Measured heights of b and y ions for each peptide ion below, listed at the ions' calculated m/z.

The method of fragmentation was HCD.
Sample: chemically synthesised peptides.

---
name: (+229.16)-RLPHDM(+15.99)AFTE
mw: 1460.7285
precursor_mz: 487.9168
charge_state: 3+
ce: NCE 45
data:
  - [424.751, 100, "b_5(2+)"]
  - [148.060, 19, "y_1"]
  - [498.268, 14, "b_6(2+)"]
  - [367.237, 11, "b_4(2+)"]
  - [249.108, 7, "y_2"]
  - [386.271, 4, "b_1"]
  - [499.355, 2, "b_2"]
  - [848.494, 2, "b_5"]
  - [533.787, 1, "b_7(2+)"]
  - [596.408, 1, "b_3"]
  - [733.467, 1, "b_4"]

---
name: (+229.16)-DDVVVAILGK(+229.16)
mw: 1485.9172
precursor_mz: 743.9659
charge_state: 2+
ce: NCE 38
data:
  - [460.224, 100, "b_2"]
  - [658.361, 69, "b_4"]
  - [433.297, 57, "y_2"]
  - [559.292, 57, "b_3"]
  - [828.466, 55, "b_6"]
  - [546.381, 53, "y_3"]
  - [730.502, 47, "y_5"]
  - [757.429, 47, "b_5"]
  - [376.276, 43, "y_1"]
  - [941.551, 31, "b_7"]
  - [659.465, 28, "y_4"]
  - [345.197, 21, "b_1"]
  - [928.639, 19, "y_7"]
  - [1027.708, 13, "y_8"]
  - [1054.635, 13, "b_8"]
  - [1142.735, 5, "y_9"]
  - [1111.656, 3, "b_9"]

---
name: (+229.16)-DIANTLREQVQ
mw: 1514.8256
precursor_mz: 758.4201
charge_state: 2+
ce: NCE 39
data:
  - [345.197, 100, "b_1"]
  - [643.361, 31, "b_4"]
  - [147.076, 29, "y_1"]
  - [744.409, 29, "b_5"]
  - [458.281, 27, "b_2"]
  - [529.318, 27, "b_3"]
  - [1171.643, 18, "y_10"]
  - [635.851, 16, "b_9(2+)"]
  - [246.145, 11, "y_2"]
  - [857.493, 11, "b_6"]
  - [507.301, 10, "b_7(2+)"]
  - [1058.559, 9, "y_9"]
  - [571.822, 8, "b_8(2+)"]
  - [659.347, 6, "y_5"]
  - [987.522, 6, "y_8"]
  - [685.385, 5, "b_10(2+)"]
  - [772.431, 5, "y_6"]
  - [873.479, 4, "y_7"]
  - [1142.637, 2, "b_8"]
  - [374.203, 1, "y_3"]

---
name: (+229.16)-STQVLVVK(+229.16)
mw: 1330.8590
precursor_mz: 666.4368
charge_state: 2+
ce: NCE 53
data:
  - [546.308, 100, "b_3"]
  - [317.202, 54, "b_1"]
  - [418.250, 48, "b_2"]
  - [645.377, 38, "b_4"]
  - [376.276, 37, "y_1"]
  - [475.344, 19, "y_2"]
  - [758.461, 13, "b_5"]
  - [574.413, 6, "y_3"]
  - [687.497, 3, "y_4"]
  - [857.529, 2, "b_6"]

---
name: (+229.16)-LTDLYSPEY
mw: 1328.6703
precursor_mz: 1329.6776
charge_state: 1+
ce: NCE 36
data:
  - [559.329, 100, "b_3"]
  - [672.413, 32, "b_4"]
  - [835.476, 17, "b_5"]
  - [343.254, 12, "b_1"]
  - [444.302, 6, "b_2"]
  - [922.508, 6, "b_6"]
  - [408.177, 3, "y_3"]